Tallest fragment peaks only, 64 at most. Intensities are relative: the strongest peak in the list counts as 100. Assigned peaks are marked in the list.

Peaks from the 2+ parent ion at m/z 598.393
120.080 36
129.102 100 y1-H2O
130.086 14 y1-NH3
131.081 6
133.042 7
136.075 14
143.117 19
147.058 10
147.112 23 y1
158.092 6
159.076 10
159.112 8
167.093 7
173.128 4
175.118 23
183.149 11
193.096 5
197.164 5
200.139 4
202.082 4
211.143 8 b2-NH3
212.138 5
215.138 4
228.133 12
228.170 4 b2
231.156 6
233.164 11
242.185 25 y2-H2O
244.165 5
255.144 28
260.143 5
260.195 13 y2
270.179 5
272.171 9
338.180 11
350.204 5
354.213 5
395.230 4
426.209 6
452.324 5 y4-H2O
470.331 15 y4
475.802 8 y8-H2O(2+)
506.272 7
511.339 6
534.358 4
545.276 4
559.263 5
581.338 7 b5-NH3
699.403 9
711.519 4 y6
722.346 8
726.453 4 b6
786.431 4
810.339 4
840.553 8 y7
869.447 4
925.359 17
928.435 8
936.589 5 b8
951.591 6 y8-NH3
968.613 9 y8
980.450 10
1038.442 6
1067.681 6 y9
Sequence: KVQEIKPIIK, 99%
Chemical formula: C56H102N14O14
Matched intensity: 40%
Bonds covered: 7 of 9
Precursor neutral mass: 1194.771 Da
Residues whose order the peaks leave open: I5-K6, P7-I8

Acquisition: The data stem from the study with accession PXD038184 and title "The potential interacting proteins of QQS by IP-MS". The material is from Arabidopsis thaliana. Recorded for this sample: material: anthers; time: flower stage 12-15; extract: immunoprecipitate. Digestion: trypsin. Measured on LTQ (HCD).